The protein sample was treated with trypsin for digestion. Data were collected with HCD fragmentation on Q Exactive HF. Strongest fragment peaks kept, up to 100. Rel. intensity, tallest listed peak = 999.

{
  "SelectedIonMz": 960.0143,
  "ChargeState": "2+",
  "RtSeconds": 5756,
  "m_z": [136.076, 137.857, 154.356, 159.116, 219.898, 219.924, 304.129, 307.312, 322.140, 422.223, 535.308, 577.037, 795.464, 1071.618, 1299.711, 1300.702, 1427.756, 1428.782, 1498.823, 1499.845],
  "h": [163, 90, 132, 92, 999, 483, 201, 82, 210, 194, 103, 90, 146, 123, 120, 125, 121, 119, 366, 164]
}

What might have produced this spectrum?
YGTVAQDLLYFLLSSTK
Match probability: 0.99

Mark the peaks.
422.22: y4, 535.31: y5, 795.46: y7, 1071.62: y9, 1299.71: y11, 1427.76: y12, 1498.82: y13, 322.14: b3, 304.13: b3-H2O, 136.08: immonium Y

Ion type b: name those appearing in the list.
b3.

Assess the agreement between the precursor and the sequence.
Since the calculated m/z is 960.0117, the error works out to +2.7 ppm.

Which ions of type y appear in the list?
y4, y5, y7, y9, y11, y12 and y13.